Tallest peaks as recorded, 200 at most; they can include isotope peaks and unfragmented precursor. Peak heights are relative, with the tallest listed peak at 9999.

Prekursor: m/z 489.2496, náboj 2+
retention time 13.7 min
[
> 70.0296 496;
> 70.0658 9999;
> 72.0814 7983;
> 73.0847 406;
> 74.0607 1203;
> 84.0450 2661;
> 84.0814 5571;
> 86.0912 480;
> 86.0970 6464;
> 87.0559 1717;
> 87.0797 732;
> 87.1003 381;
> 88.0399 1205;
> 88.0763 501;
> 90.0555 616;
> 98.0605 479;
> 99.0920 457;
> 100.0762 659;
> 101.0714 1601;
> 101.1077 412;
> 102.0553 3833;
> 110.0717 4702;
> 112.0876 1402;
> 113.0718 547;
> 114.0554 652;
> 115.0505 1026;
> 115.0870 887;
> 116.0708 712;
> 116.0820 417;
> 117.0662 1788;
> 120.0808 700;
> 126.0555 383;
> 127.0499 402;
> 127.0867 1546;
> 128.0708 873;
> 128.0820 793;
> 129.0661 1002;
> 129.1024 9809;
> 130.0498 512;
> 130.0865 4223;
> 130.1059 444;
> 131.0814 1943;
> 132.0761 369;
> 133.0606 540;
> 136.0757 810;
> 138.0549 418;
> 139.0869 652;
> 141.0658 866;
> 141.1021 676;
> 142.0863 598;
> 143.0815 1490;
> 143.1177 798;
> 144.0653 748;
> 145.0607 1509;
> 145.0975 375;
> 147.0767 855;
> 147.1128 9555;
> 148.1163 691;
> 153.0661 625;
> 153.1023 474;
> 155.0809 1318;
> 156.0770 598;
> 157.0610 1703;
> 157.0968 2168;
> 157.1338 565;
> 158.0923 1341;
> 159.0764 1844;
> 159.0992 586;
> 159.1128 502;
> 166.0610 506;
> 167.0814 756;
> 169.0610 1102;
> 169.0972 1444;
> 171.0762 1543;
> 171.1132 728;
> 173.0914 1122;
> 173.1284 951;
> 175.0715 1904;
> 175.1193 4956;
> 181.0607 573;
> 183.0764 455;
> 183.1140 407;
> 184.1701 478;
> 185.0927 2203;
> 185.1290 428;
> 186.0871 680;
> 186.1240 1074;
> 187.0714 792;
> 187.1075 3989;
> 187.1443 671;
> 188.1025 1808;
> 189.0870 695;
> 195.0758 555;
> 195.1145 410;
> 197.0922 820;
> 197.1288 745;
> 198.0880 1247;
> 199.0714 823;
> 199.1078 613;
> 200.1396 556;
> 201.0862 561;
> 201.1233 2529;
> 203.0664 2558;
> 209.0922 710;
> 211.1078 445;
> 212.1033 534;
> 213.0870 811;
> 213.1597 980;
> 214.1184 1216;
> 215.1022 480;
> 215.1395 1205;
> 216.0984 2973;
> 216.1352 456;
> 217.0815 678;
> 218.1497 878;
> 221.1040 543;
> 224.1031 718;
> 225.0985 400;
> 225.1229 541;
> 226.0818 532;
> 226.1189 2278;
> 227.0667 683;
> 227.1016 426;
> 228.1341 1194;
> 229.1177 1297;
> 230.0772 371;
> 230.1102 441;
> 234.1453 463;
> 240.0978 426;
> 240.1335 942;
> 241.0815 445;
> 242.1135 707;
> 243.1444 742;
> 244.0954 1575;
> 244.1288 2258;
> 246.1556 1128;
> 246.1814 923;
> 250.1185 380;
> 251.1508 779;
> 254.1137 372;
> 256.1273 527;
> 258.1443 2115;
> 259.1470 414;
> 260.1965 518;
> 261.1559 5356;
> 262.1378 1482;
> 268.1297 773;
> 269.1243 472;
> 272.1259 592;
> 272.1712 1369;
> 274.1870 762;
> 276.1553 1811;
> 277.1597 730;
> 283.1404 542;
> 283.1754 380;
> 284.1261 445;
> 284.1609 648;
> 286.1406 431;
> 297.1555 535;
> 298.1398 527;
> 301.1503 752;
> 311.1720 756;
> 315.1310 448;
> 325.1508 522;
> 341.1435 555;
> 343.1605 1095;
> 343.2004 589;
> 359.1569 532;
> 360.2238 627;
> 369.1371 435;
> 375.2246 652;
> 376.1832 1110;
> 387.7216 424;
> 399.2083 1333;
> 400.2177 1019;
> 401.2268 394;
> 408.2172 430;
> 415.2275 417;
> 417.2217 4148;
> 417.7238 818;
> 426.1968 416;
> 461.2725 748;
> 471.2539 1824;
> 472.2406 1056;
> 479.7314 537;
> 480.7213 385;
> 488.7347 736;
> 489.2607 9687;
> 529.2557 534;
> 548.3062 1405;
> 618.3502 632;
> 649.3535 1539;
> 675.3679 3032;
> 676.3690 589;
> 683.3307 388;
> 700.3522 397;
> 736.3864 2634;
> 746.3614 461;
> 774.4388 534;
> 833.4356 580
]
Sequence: SGPSTSTVNK, 99%
Modifications: none
Share of listed intensity explained: 33%
Residues the ladder does not order: S1-G2
Labelled peaks:
y1 147.1128
y2 261.1559
y3 360.2238
y4 461.2725
y5 548.3062
y6 649.3535
y7 736.3864
y8 833.4356
y8²⁺ 417.2217
b2 145.0607
b3 242.1135
y1-H2O 129.1024
y1-NH3 130.0865
y2-H2O 243.1444
y2-NH3 244.1288
y3-NH3 343.2004
y8-H2O²⁺ 408.2172
b2-H2O 127.0499
b3-H2O 224.1031
a2 117.0662
a3 214.1184
int(PST-H2O) 268.1297
int(PST) 286.1406
int(GPST) 343.1605
Imm-P 70.0658
Imm-V 72.0814
Imm-T 74.0607
Imm-K-NH3 84.0814
Imm-N 87.0559
Imm-K 101.1077
Imm-V 13C 73.0847
y1-H2O 13C 130.1059
y1 13C 148.1163
y8²⁺ 13C 417.7238

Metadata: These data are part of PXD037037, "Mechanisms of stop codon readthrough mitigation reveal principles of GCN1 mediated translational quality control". The study covers Caenorhabditis elegans and Homo sapiens. Proteolysis: trypsin. Tandem mass spectra were obtained on Q Exactive HF by means of HCD fragmentation.